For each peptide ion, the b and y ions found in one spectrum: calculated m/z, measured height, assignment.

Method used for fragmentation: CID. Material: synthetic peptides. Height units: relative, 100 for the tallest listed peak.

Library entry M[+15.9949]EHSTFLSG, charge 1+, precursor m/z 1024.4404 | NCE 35
949.408 43% b8+
877.405 1% y8+
862.376 100% b7+
749.292 48% b6+
748.362 32% y7+
611.304 2% y6+
602.224 9% b5+
524.271 1% y5+
501.176 9% b4+
423.224 1% y4+
414.144 9% b3+

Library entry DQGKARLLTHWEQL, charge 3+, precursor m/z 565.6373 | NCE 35
1039.557 1% y8+
983.563 1% b9+
926.473 2% y7+
882.516 1% b8+
813.389 2% y6+
790.439 1% y13++
782.405 56% b13++
769.432 3% b7+
726.410 33% y12++
718.376 100% b12++
712.341 1% y5+
697.899 2% y11++
656.347 2% b6+
653.854 18% b11++
633.851 2% y10++
598.333 3% y9++
575.282 3% y4+
560.815 4% b10++
520.282 4% y8++
500.246 65% b5+
492.285 6% b9++
463.740 2% y7++
429.209 2% b4+
407.198 2% y6++
389.203 8% y3+
385.219 3% b7++
328.677 2% b6++
301.114 1% b3+
260.160 5% y2+
244.093 6% b2+
215.108 1% b4++

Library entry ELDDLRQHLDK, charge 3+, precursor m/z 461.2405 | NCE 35
640.341 1% y5+
626.836 1% y10++
618.304 1% b10++
586.272 1% b5+
570.294 2% y9++
560.791 1% b9++
512.780 1% y8++
504.249 1% b8++
473.188 1% b4+
455.267 100% y7++
435.719 1% b7++
398.725 1% y6++
375.224 1% y3+
358.161 1% b3+
262.140 1% y2+
256.645 1% y4++
243.134 1% b2+
147.113 1% y1+

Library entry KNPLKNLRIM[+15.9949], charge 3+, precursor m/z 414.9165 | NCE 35
1000.597 1% y8+
903.544 1% y7+
790.460 4% y6+
695.420 1% b6+
662.365 53% y5+
581.377 22% b5+
557.824 81% y9++
548.323 35% y4+
539.348 86% b9++
500.802 100% y8++
482.806 7% b8++
453.282 21% b4+
452.276 3% y7++
435.238 25% y3+
395.734 17% y6++
348.214 4% b6++
340.198 7% b3+
331.686 22% y5++
291.192 4% b5++
279.137 10% y2+
274.665 2% y4++
243.145 5% b2+
227.145 3% b4++
218.123 1% y3++
166.053 28% y1+

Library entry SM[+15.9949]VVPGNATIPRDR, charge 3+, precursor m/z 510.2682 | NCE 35
1096.586 1% y10+
986.498 1% b10+
873.413 1% b9+
828.469 1% y7+
772.366 1% b8+
757.432 1% y6+
721.383 1% y13++
701.329 1% b7+
677.843 1% b13++
656.384 1% y5+
647.865 84% y12++
620.329 1% b12++
598.331 42% y11++
587.286 1% b6+
548.797 100% y10++
543.300 7% y4+
530.264 1% b5+
471.759 3% y8++
446.247 1% y3+
433.212 16% b4+
379.219 1% y6++
334.143 15% b3+
328.696 1% y5++
272.154 3% y4++
235.075 12% b2+
175.119 1% y1+

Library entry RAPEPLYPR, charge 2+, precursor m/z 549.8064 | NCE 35
942.504 32% y8+
924.494 6% b8+
871.467 38% y7+
827.441 47% b7+
774.414 2% y6+
664.378 18% b6+
645.372 100% y5+
551.294 1% b5+
471.756 2% y8++
462.751 1% b8++
454.241 67% b4+
436.237 3% y7++
435.235 5% y3+
414.224 1% b7++
332.692 1% b6++
325.198 1% b3+
323.190 2% y5++
276.150 1% b5++
272.172 7% y2+
228.146 5% b2+
175.119 4% y1+

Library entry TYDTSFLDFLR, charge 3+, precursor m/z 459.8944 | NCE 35
943.404 1% b8+
897.483 1% y7+
828.377 2% b7+
810.451 4% y6+
715.293 20% b6+
663.382 11% y5+
568.225 4% b5+
557.282 2% y9++
550.298 100% y4+
481.193 1% b4+
449.245 3% y7++
435.271 25% y3+
405.729 79% y6++
380.145 1% b3+
332.195 40% y5++
288.203 10% y2+
275.653 13% y4++
265.118 2% b2+
218.139 4% y3++
175.119 3% y1+

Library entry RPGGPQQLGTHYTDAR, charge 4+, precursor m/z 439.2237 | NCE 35
920.422 1% y8+
834.458 1% b8+
799.390 1% y15++
790.384 1% b15++
762.353 1% y6+
722.352 2% y13++
721.374 6% b7+
697.352 1% b13++
645.315 5% y11++
625.294 1% y5+
593.315 8% b6+
581.286 91% y10++
565.297 10% b11++
533.262 4% y15+++
527.259 1% b15+++
517.257 100% y9++
503.580 5% b14+++
500.911 15% y14+++
465.257 2% b5+
465.237 2% b13+++
462.897 8% y12+++
460.715 93% y8++
446.243 1% b9++
432.204 5% y7++
417.733 74% b8++
387.860 10% y10+++
368.204 20% b4+
361.191 74% b7++
361.183 74% y3+
345.174 10% y9+++
313.151 1% y5++
311.183 3% b3+
307.479 1% y8+++
297.161 69% b6++
288.472 10% y7+++
254.161 15% b2+
246.156 17% y2+
233.132 5% b5++
181.095 1% y3++
175.119 2% y1+
156.095 1% b3++

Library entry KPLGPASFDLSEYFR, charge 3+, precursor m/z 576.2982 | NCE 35
1242.636 1% b12+
1163.537 1% y9+
1113.594 3% b11+
1076.505 2% y8+
1026.562 7% b10+
929.436 8% y7+
913.478 17% b9+
814.409 12% y6+
799.896 4% y14++
798.451 8% b8+
776.888 7% b14++
703.354 14% b13++
701.325 100% y5+
694.828 11% y12++
666.317 2% y11++
651.382 10% b7+
621.822 38% b12++
614.293 89% y4+
582.272 1% y9++
564.350 42% b6+
557.301 92% b11++
538.756 18% y8++
513.785 63% b10++
493.313 2% b5+
485.251 62% y3+
465.222 6% y7++
457.243 23% b9++
407.708 13% y6++
399.729 6% b8++
396.261 4% b4+
351.166 12% y5++
339.239 4% b3+
326.195 1% b7++
322.187 14% y2+
307.650 2% y4++
247.160 1% b5++
243.129 2% y3++
226.155 2% b2+
175.119 3% y1+
170.123 1% b3++

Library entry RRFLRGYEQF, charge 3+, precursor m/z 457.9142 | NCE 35
1078.590 1% b8+
1059.526 1% y8+
912.457 1% y7+
799.373 1% y6+
786.485 1% b6+
729.463 1% b5+
643.272 1% y5+
608.317 1% y9++
603.828 96% b9++
586.251 3% y4+
573.362 5% b4+
539.799 100% b8++
475.278 21% b7++
460.278 1% b3+
423.187 3% y3+
400.190 1% y6++
393.746 68% b6++
365.235 5% b5++
313.210 1% b2+
294.145 6% y2+
287.185 1% b4++
166.086 22% y1+
157.108 2% b2++

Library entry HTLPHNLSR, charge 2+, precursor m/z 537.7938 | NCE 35
937.521 14% y8+
900.469 2% b8+
836.474 57% y7+
813.437 1% b7+
723.390 100% y6+
700.353 1% b6+
626.337 2% y5+
586.310 2% b5+
489.278 5% y4+
469.264 14% y8++
450.738 1% b8++
449.251 1% b4+
418.741 2% y7++
407.222 1% b7++
375.235 2% y3+
362.198 9% y6++
352.198 10% b3+
350.680 1% b6++
313.672 1% y5++
262.151 2% y2+
245.143 1% y4++
239.114 33% b2+
225.129 1% b4++
175.119 1% y1+